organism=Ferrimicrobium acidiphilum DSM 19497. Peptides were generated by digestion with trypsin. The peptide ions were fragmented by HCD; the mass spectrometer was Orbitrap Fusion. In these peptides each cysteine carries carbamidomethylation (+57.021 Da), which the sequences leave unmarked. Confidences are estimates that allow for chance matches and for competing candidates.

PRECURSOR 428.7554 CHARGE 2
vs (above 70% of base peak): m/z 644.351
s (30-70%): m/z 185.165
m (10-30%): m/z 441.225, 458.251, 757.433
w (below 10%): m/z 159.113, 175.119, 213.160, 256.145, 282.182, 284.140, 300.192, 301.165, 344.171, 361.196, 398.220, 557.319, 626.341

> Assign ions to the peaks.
[(644.351, "y5"), (185.165, "a2"), (458.251, "y3"), (441.225, "y3-NH3"), (757.433, "y6"), (213.160, "b2"), (175.119, "y1"), (282.182, "b3-H2O"), (557.319, "y4"), (284.140, "int. PW"), (300.192, "b3"), (344.171, "y2-NH3"), (256.145, "int. PW-CO"), (626.341, "y5-H2O"), (361.196, "y2")]

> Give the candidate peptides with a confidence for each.
- VISVPWR: 99%